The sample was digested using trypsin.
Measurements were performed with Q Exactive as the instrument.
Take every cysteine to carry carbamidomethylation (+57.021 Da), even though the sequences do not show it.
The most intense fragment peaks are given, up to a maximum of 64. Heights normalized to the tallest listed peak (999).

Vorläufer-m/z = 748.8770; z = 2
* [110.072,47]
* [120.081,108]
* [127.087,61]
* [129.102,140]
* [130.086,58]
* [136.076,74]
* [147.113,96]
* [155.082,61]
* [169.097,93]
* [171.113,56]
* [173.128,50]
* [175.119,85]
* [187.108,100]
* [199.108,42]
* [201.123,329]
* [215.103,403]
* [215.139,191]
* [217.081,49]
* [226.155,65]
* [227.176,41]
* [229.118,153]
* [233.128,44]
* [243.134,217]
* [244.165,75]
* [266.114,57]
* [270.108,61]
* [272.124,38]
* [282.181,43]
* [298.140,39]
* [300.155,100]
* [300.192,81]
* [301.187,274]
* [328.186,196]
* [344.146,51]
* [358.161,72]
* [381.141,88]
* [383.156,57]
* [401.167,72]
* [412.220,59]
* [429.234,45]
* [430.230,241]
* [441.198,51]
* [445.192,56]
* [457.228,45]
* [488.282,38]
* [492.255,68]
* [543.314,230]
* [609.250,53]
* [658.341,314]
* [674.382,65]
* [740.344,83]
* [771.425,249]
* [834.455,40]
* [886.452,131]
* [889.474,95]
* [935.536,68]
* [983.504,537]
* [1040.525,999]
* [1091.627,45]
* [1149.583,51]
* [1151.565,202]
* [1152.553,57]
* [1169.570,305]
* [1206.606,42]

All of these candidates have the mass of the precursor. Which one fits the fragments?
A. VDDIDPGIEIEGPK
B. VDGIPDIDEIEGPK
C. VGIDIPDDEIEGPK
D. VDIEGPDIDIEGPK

Candidate D: VDIEGPDIDIEGPK.

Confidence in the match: 0.99
Peaks accounted for: 127.087 internal-GP-CO; 129.102 y1-H2O; 130.086 y1-NH3; 147.113 y1; 155.082 internal-GP; 187.108 a2; 201.123 internal-DI-CO; 215.103 b2; 215.139 internal-IE-CO; 226.155 y2-H2O; 229.118 internal-DI; 243.134 internal-IE; 244.165 y2; 270.108 internal-GPD; 300.155 internal-IEG; 300.192 a3; 301.187 y3; 328.186 b3; 344.146 internal-DID; 358.161 internal-DIE; 412.220 y4-H2O; 429.234 a4; 430.230 y4; 441.198 internal-PDID; 457.228 b4; 492.255 y9(2+); 543.314 y5; 658.341 y6; 771.425 y7; 886.452 y8; 983.504 y9; 1040.525 y10; 1151.565 y11-H2O; 1169.570 y11